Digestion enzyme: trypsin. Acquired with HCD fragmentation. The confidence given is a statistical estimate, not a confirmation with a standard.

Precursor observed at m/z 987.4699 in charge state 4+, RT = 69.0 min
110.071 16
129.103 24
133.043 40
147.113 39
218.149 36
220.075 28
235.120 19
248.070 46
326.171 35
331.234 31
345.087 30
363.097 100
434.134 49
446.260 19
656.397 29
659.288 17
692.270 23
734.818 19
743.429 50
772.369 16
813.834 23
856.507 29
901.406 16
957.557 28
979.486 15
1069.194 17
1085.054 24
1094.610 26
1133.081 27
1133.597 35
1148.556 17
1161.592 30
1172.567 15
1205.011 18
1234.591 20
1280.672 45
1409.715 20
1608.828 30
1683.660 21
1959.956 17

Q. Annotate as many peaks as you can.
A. 147.11 y1 +K; 218.15 y2 +A; 331.23 y3 +L; 446.26 y4 +D; 656.40 y6 +PL; 743.43 y7 +S; 856.51 y8 +I; 957.56 y9 +T; 1094.61 y10 +H; 1280.67 y12 +GQ[Deamidated]; 1608.83 y15 +SIQ; 979.49 y18²⁺ +DAY; 1133.08 y21²⁺ +PPL; 1161.59 y22²⁺ +G; 248.07 b2 +C[Carbamidomethyl]S; 363.10 b3 +D; 434.13 b4 +A; 692.27 b13²⁺; 129.10 y1-H2O; 345.09 b3-H2O; 133.04 a1; 220.08 a2; 235.12 int PH; 326.17 int PLD; 659.29 int PHATHD; 110.07 immonium H

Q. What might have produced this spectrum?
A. C[Carbamidomethyl]SDAAGYPHATHDLEGPPLDAYSIQGQ[Deamidated]HTISPLDLAK
Confidence: 95%

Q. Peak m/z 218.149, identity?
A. m/z 218.149 is identified as y2, representing the last 2 residues (AK), charge 1+.

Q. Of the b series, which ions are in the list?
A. b2, b3, b4 and b13.